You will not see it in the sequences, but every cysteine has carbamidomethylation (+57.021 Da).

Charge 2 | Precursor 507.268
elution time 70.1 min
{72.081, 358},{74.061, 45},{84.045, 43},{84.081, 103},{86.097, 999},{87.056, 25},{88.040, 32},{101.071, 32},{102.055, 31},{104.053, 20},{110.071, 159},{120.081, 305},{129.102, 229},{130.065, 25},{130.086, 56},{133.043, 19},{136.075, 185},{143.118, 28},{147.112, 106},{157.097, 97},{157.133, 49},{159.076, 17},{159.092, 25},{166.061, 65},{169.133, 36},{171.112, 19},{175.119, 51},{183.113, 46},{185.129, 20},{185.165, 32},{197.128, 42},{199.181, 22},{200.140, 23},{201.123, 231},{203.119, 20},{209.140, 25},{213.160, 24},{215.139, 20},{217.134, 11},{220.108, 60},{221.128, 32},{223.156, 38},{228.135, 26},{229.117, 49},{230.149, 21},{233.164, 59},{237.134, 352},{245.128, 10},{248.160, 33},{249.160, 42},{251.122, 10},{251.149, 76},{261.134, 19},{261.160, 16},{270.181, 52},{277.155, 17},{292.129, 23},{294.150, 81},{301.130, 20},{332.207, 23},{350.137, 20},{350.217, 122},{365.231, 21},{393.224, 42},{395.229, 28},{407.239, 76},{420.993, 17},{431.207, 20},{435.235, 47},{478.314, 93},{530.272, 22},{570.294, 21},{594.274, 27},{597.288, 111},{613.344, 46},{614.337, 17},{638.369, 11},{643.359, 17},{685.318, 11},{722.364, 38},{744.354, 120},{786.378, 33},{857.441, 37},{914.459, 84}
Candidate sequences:
#1 VGLFSDFTK | 0.99
Monoisotopic mass: 1012.5229 Da
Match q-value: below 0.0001
Residues the ladder does not order: S5-D6
Fragment ions: 147.112 y1+ +K; 248.160 y2+ +T; 395.229 y3+ +F; 597.288 y5+ +SD; 744.354 y6+ +F; 857.441 y7+ +L; 914.459 y8+ +G; 157.097 b2+ +VG; 270.181 b3+ +L; 130.086 y1-NH3+; 230.149 y2-H2O+; 129.102 a2+; 143.118 GL-CO internal; 171.112 GL internal; 233.164 LF-CO internal; 261.160 LF internal; 72.081 V immonium; 74.061 T immonium; 84.081 K-NH3 immonium; 86.097 L/I immonium; 88.040 D immonium; 120.081 F immonium

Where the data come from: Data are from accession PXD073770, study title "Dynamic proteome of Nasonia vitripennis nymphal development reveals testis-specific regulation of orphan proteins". Derived from Nasonia vitripennis. For digestion, trypsin was used. Acquisition instrument: Q Exactive HF.